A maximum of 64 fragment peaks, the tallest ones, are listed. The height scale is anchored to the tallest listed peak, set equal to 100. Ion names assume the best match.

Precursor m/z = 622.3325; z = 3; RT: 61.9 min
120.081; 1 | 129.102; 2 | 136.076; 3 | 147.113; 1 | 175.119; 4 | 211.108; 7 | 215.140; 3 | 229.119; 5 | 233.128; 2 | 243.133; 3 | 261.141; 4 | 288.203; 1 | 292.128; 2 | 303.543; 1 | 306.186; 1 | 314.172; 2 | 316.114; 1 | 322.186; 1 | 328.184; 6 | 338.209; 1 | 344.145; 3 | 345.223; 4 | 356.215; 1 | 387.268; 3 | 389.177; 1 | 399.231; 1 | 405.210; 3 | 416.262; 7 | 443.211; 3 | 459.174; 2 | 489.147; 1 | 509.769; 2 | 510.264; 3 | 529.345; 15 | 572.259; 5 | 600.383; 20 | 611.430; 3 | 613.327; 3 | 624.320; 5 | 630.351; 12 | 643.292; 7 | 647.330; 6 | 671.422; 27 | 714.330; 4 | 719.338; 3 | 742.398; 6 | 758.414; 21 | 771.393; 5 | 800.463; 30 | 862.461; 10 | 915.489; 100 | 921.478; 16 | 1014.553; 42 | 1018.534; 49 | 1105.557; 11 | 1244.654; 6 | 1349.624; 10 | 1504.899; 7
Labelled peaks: Imm-Y = 136.076, y1 = 175.119, a2 = 215.140, b2 = 243.133, y2 = 288.203, internal DVI = 328.184, b3-H2O = 338.209, b3 = 356.215, y3 = 387.268, internal LYQ = 405.210, y8++ = 509.769, y5-NH3 = 613.327, y5 = 630.351, b5 = 647.330, y6 = 758.414, y7 = 921.478, y8 = 1018.534, y9 = 1105.557
Candidates:
- EILYQLSPYQQDVIR (confidence 99%)
Modified residues: none; Formula: C85H133N21O26; Precursor mass error: +1.4 ppm; Cleavages seen: 11 of 14; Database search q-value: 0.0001; Organism: Chlamydomonas reinhardtii; Precursor neutral mass: 1863.976 Da; Order not shown by the fragments: E1-I2, Y4-Q5, Q11-D12

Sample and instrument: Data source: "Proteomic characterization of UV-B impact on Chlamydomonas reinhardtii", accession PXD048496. This sample is of Chlamydomonas reinhardtii origin. Recorded for this sample: material: cells, membrane-enriched pellet; treatment: control (UV-B blocked); time: 16 h; medium: High Salt Medium. Protease for the digest: trypsin. The instrument used was Q Exactive HF.